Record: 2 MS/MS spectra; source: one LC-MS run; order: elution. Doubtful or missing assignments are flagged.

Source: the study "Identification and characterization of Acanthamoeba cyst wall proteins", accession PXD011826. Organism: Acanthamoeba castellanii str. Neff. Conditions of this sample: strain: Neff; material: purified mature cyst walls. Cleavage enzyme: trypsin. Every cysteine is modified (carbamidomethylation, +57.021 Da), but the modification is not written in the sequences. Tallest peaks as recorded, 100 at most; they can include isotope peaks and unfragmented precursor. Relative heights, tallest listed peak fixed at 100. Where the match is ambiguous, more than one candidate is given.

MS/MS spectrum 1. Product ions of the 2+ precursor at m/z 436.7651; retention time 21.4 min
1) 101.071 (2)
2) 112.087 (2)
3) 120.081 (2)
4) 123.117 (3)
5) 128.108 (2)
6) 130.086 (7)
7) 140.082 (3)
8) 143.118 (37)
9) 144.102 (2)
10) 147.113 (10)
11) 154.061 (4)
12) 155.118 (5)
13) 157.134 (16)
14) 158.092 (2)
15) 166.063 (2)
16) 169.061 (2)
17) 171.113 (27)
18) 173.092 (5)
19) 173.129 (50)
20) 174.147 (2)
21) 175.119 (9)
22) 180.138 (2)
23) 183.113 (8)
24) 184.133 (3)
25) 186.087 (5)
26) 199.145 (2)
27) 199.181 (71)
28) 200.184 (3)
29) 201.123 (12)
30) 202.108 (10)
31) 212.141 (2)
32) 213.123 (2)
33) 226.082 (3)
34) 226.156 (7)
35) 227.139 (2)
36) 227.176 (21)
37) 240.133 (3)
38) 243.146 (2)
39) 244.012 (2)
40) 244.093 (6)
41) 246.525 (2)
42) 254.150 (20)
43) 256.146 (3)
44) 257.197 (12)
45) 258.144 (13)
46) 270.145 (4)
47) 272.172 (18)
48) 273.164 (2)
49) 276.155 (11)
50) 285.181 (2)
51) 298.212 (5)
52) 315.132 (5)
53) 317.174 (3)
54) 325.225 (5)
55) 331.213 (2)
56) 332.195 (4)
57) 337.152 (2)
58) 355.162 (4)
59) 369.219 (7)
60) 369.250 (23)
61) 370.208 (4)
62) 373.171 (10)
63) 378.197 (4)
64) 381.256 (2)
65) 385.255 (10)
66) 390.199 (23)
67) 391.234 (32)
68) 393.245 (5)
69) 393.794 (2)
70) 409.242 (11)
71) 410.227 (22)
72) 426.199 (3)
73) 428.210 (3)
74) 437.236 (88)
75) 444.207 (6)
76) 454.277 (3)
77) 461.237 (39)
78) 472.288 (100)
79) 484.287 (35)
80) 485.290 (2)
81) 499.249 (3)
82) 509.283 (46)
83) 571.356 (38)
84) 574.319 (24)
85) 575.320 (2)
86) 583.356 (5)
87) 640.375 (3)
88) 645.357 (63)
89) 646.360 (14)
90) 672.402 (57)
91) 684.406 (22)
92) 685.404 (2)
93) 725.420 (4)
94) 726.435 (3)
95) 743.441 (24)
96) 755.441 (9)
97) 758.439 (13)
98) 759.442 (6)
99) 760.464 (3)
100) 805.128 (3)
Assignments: y1 +K = 147.113; y2 +E = 276.155; y3 +N = 390.199; y4 +A = 461.237; y5 +L = 574.319; y6 +A = 645.357; y7 +L = 758.439; b2 +IL = 227.176; b3 +A = 298.212; b7 = 725.420; y1-NH3 = 130.086; y2-H2O = 258.144; y3-NH3 = 373.171; y4-NH3 = 444.207; a2 = 199.181; int. ANE = 315.132; int. LALA = 369.250; int. ALAN = 370.208; a2 isotope = 200.184; y5 isotope = 575.320; y6 isotope = 646.360; y7 isotope = 759.442
Top hit: ILALANEK selected as M+1 (90%)
Cleavages seen: 7 of 7

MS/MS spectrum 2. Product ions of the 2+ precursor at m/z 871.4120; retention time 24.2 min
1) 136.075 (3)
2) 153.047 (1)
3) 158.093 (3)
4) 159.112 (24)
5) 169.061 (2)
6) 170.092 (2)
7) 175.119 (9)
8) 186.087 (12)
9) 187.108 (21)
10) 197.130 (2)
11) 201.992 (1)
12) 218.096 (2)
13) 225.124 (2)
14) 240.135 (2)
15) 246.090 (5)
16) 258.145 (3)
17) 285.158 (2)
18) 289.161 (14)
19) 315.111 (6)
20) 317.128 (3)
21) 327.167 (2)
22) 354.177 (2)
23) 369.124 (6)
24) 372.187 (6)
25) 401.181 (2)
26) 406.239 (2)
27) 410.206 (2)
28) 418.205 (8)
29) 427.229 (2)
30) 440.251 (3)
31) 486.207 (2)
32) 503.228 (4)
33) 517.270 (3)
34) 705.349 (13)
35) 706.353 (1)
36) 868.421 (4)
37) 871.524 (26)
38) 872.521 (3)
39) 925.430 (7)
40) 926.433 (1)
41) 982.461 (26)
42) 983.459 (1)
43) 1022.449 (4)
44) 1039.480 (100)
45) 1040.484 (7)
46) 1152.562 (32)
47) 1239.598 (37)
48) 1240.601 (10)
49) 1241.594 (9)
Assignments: no assignments
Top hit: none found